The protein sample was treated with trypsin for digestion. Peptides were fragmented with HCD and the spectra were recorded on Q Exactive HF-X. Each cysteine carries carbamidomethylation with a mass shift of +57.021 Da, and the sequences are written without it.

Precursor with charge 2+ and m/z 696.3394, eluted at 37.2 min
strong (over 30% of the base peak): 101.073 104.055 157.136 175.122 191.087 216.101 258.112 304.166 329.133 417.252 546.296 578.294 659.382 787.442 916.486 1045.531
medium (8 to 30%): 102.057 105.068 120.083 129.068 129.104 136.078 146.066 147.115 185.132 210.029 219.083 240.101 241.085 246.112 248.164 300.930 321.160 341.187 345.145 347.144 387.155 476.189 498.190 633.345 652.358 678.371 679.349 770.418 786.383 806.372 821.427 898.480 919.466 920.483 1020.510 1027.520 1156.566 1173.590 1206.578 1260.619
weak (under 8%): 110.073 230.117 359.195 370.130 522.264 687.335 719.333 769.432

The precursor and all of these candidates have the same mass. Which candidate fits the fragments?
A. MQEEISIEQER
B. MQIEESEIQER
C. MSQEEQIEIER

Best fit: C

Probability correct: 99%
Identified fragments: y1 175.122 | y2 304.166 | y3 417.252 | y4 546.296 | y5 659.382 | y6 787.442 | y7 916.486 | y8 1045.531 | y9 1173.590 | y10 1260.619 | b2 219.083 | b3 347.144 | b4 476.189 | y6-H2O 769.432 | y6-NH3 770.418 | y7-H2O 898.480 | y8-H2O 1027.520 | y9-NH3 1156.566 | y9-H2O^2+ 578.294 | b3-H2O 329.133 | a2 191.087 | parent-H2O^2+ 687.335 | int. SQ 216.101 | int. QE-CO 230.117 | int. QE-H2O 240.101 | int. QE 258.112 | int. SQE 345.145 | int. QEE 387.155 | immonium Q 101.073 | immonium E 102.057 | immonium M 104.055